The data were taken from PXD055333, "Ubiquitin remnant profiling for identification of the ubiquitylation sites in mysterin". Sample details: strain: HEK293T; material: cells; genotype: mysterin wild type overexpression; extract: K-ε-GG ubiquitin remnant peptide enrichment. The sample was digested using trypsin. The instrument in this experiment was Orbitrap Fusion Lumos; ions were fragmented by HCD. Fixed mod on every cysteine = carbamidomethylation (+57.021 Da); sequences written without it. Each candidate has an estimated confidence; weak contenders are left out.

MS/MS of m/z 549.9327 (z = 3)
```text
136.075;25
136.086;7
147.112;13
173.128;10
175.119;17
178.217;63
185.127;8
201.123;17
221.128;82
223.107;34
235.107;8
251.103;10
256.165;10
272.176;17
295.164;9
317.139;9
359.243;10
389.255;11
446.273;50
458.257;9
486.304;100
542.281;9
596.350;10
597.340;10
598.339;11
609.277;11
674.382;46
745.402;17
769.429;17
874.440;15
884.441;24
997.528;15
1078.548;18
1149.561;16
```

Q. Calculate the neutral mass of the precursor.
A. Evaluating 3 × (m/z − 1.00728) gives 1646.776 Da.

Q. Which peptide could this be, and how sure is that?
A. TFSYAGFEMQPK(gg)K (confidence 0.98)

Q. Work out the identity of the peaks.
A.
486.304  y3
221.128  a2
223.107  int. SY-CO
136.075  immonium Y
1078.548  y8
745.402  y5
1149.561  y9
874.440  y6
147.112  y1
609.277  b6-H2O
389.255  y2
251.103  int. SY
596.350  y4-H2O
597.340  y4-NH3
235.107  int. FS

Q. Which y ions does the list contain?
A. y1, y2, y3, y5, y6, y8 and y9.

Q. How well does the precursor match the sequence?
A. Theoretical m/z 549.9327; mass error 0.0 ppm.

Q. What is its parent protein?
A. T-complex protein 1 subunit eta (CCT7, Q99832), residues 219 to 231.